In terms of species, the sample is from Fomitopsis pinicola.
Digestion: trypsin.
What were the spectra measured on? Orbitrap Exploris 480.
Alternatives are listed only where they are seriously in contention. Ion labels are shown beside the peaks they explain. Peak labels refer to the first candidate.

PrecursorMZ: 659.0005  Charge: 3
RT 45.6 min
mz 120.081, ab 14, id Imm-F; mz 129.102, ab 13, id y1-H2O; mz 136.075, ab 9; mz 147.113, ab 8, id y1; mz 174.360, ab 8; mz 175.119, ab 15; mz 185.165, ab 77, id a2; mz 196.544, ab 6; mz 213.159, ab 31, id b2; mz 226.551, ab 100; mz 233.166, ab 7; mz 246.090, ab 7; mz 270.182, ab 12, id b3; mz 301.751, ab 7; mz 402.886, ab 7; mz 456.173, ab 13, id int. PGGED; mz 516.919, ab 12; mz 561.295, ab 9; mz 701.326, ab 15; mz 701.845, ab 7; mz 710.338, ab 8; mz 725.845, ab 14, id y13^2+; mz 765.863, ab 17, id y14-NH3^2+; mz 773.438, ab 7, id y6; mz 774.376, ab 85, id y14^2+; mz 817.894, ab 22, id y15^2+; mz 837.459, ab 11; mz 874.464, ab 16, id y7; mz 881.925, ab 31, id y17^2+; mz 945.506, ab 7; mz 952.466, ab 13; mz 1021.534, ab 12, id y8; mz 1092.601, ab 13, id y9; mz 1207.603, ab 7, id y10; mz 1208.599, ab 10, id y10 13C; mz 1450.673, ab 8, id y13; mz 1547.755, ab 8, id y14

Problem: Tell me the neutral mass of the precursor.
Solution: Neutral mass: 1973.980 Da; formula: (m/z − 1.00728) × 3.

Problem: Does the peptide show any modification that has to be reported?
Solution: No, there is none to report.

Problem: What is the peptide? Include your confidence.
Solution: VLGASPGGEDAFTNRLNEK (confidence 99%)

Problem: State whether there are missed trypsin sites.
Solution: Total missed: 1 (after R15).